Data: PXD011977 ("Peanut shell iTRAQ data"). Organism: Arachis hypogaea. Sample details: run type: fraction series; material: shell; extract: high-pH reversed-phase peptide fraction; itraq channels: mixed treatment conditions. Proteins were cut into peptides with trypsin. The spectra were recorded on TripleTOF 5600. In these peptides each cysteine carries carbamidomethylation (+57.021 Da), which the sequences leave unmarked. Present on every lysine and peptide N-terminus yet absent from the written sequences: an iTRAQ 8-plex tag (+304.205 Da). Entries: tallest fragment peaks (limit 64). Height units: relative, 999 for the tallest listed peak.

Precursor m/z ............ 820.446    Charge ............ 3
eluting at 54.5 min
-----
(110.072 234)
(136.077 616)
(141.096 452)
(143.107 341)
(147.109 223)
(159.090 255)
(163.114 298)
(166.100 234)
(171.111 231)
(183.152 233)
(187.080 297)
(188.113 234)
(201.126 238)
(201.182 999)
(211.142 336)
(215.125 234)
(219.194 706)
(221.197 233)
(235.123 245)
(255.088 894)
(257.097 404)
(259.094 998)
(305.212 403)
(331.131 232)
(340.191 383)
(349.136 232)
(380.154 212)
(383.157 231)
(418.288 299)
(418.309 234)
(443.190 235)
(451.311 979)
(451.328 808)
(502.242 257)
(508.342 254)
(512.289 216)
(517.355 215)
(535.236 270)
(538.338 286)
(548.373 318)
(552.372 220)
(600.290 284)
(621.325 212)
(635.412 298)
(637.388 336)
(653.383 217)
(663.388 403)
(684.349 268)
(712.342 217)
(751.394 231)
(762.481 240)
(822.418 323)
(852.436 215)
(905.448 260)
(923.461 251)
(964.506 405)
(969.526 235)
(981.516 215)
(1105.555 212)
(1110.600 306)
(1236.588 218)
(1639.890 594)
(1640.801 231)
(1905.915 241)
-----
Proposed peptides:
  SSLAVLDDMIAAGFEPSK - low
  SNERRLSASTNNSVGMK - very low
Different peptides fit this precursor.
Assignments, assuming the first: 305.212 is cleaved tag, 451.311 is y1, 538.338 is y2, 635.412 is y3, 663.388 is b4, 762.481 is b5, 1110.600 is y8